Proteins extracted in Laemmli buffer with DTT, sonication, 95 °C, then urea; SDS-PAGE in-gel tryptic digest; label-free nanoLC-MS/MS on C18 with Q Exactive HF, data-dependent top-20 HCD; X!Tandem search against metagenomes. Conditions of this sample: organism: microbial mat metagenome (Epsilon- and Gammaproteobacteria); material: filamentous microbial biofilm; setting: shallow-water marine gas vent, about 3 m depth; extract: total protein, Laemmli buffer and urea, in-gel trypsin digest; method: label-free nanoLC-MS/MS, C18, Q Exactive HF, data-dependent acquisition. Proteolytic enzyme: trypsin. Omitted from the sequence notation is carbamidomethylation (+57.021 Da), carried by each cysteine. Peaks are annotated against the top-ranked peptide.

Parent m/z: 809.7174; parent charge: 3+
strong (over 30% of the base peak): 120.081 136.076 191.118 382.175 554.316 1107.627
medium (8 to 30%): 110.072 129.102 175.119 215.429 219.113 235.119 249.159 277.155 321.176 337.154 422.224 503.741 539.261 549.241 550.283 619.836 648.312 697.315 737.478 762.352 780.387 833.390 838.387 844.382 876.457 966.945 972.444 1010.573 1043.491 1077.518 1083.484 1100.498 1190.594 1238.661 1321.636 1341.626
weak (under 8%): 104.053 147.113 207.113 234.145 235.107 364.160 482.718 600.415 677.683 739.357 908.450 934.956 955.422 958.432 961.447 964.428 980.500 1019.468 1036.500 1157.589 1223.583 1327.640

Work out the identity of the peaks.
y1 147.113, y2 234.145, y3 321.176, y4 422.224, y5 550.283, y6 697.315, y7 844.382, y8 972.444, y9 1100.498, y17^2+ 966.945, b2 219.113, b3 382.175, b9 1043.491, b12 1327.640, y1-H2O 129.102, y7-CH4SO 780.387, y8-CH4SO 908.450, y8-NH3 955.422, y9-CH4SO 1036.500, y9-NH3 1083.484, y17-NH3^2+ 958.432, a2 191.118, PHE internal 364.160, PHEGQ internal 549.241, PHEGQV internal 648.312, M immonium 104.053, H immonium 110.072, F immonium 120.081, Y immonium 136.076

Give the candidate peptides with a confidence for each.
AFYIPHEGQVNAQQFM[+15.9949]QTSSK
Reliability: 99%

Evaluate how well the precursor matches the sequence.
Calculated m/z: 809.7181; error: -0.9 ppm.

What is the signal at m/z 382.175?
It is b3 at m/z 382.175: the first 3 residues (AFY), charge 1+.

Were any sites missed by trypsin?
It has none.